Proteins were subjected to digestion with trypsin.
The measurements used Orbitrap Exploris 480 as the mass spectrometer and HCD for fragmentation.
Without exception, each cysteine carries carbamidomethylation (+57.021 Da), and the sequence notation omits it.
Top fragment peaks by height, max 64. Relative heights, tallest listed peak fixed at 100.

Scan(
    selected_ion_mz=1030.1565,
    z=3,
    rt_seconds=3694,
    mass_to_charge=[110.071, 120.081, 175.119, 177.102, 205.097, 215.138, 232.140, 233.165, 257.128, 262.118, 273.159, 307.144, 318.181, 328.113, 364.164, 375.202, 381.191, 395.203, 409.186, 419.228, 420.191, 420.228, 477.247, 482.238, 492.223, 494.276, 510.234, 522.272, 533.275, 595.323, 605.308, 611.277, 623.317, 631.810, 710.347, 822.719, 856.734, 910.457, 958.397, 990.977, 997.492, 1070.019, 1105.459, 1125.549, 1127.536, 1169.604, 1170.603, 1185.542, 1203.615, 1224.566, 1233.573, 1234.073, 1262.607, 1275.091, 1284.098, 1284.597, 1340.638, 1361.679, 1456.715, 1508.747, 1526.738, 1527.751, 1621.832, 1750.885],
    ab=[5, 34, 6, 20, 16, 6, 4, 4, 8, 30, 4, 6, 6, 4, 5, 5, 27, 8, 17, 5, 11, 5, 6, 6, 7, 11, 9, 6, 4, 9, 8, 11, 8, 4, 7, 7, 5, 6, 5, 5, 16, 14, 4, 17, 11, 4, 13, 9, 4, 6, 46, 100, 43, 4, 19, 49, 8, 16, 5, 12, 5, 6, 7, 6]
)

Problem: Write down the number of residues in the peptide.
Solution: Its length is 28 residues.

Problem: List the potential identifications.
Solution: GFGFITPDDGTTEELFVHQSSIVSEGYR, 0.99

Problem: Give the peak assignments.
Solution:
- 1234.073: y22 2+ isotope
- 1284.597: y23 2+ isotope
- 1233.573: y22 2+
- 1262.607: y11
- 120.081: Imm-F
- 262.118: b3
- 381.191: a4
- 177.102: a2
- 1284.098: y23 2+
- 409.186: b4
- 1125.549: y10
- 997.492: y9
- 205.097: b2
- 1361.679: y12
- 1070.019: y19 2+
- 1508.747: y13
- 1127.536: y20 2+
- 494.276: a5
- 611.277: y5
- 595.323: a6
- 395.203: y3
- 623.317: b6
- 605.308: b6-H2O
- 1340.638: y24 2+
- 710.347: y6
- 1621.832: y14
- 1224.566: y22-H2O 2+
- 522.272: b5
- 910.457: y8
- 1750.885: y15
- 175.119: y1
- 215.138: internal-IT
- 318.181: internal-GFI
- 990.977: y17 2+
- 110.071: Imm-H
- 419.228: internal-GFIT
- 1275.091: y23-H2O 2+
- 631.810: y11 2+
- 328.113: internal-PDD

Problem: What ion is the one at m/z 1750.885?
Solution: m/z 1750.885: y15, the last 15 residues (ELFVHQSSIVSEGYR), charge 1+.

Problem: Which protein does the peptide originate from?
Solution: (rape) hypothetical protein (DARMORV10_C01P03000.1, A0A816R082, Brassica napus), residues 23 to 50; the same sequence is also encoded elsewhere (other genes: 1).

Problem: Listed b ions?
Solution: b2, b3, b4, b5 and b6.

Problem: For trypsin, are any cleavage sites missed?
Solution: Count: 0.